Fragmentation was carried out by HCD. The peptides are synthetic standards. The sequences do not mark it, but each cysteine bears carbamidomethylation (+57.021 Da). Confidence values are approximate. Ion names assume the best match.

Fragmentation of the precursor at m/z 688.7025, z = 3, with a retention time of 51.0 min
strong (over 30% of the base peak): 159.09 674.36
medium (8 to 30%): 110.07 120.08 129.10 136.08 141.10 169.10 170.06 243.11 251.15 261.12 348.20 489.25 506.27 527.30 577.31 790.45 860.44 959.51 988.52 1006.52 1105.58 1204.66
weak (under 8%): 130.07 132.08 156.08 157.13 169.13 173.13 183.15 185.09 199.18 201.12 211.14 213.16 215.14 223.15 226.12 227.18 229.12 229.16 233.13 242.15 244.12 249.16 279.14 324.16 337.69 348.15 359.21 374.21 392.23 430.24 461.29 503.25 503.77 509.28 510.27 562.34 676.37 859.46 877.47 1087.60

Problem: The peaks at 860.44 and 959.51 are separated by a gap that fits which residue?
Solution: The separation is 99.07, consistent with valine (V) at residue mass 99.07.

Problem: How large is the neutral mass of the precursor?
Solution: Result 2063.086 Da; calc: (m/z − 1.00728) × 3.

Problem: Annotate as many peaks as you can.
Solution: y4 506.27; y5 577.31; y6 674.36; y6^2 337.69; y7 860.44; y8 959.51; b2 211.14; b3 348.20; b4 461.29; b5 562.34; b7 790.45; b8 877.47; b9 1006.52; b9^2 503.77; b10 1105.58; b11 1204.66; y4-NH3 489.25; b8-H2O 859.46; b8-H2O^2 430.24; b9-H2O 988.52; b10-H2O 1087.60; a2 183.15; int PA-CO 141.10; int PA 169.10; int PS 185.09; int LD-CO 201.12; int IT 215.14; int IH-CO 223.15; int LD 229.12; int IH 251.15; int PAPSR 509.28; H immonium 110.07; F immonium 120.08; W immonium 159.09

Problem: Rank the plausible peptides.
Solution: PIHITLDSEVVWPAPSRF
Posterior probability: 99%

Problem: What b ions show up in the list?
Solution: b2, b3, b4, b5, b7, b8, b9, b10 and b11.

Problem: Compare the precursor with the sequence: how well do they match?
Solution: The expected m/z is 688.7019, making the error +0.8 ppm.